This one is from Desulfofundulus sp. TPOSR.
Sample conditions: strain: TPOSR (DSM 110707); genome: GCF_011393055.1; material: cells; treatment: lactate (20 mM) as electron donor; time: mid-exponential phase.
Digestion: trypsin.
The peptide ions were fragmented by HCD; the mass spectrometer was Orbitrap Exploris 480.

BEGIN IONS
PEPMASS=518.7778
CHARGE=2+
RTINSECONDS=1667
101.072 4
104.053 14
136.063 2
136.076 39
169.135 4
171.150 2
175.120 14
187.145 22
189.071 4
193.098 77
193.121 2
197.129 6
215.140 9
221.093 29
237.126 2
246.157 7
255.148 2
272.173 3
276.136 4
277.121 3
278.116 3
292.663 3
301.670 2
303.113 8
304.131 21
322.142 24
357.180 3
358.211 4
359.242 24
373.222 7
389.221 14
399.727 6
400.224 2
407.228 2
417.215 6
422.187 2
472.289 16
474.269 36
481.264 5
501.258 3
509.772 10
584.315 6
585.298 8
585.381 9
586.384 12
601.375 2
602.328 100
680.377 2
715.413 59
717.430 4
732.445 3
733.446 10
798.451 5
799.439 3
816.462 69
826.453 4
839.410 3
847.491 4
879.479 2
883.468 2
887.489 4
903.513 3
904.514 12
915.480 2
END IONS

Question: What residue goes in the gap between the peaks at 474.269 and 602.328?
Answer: gap=128.059; residue=glutamine (Q); residue mass=128.059

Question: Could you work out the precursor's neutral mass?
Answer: Result 1035.541 Da; calc: (m/z − 1.00728) × 2.

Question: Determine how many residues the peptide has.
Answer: Peptide length = 9 residues.

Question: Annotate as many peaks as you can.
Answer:
y_1 +R: 175.12
y_2 +A: 246.16
y_3 +L: 359.24
y_4 +D: 474.27
y_5 +Q: 602.33
y_5²⁺: 301.67
y_6 +L: 715.41
y_6²⁺: 358.21
y_7 +T: 816.46
b_2 +GY: 221.09
b_3 +T: 322.14
y_5-H2O: 584.32
y_5-NH3: 585.30
y_5-H2O²⁺: 292.66
y_7-H2O: 798.45
y_7-NH3: 799.44
y_7-H2O²⁺: 399.73
y_7-NH3²⁺: 400.22
y_8-H2O²⁺: 481.26
b_3-H2O: 304.13
b_4-H2O: 417.22
a_2: 193.10
prec-H2O²⁺: 509.77
int TL-CO: 187.15
int TL-H2O: 197.13
int TL: 215.14
int LQD: 357.18
Q immonium: 101.07
Y immonium: 136.08

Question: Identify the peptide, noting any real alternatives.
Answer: GYTLQDLAR - 99%
Likely co-fragmented peptide: MGNFLVTPR (2+, m/z 517.78): b_2 189.07, y_2 272.17, b_3 303.11, y_3 373.22, y_4 472.29, y_6 732.45, y_8 903.51